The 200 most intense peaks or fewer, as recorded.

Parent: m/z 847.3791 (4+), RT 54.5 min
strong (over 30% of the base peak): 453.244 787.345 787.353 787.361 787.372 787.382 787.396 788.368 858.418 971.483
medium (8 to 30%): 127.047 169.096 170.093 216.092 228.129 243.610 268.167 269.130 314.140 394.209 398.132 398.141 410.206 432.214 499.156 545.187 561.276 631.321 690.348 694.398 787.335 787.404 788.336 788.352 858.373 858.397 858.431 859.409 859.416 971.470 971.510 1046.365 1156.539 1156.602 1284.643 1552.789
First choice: LNGEGEGGDEQDM[Oxidation]EGGDEPAVQGQLAPEEQER, 60%
Neutral mass: 3385.487 Da
Fragment ions:
432.214,y3
787.361,y6
858.397,y7
971.483,y8
1156.539,y10
1284.643,y11

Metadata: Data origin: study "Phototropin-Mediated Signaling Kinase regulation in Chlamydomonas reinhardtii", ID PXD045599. Source organism: Chlamydomonas reinhardtii. For digestion, trypsin was used. What were the spectra measured on? TripleTOF 5600.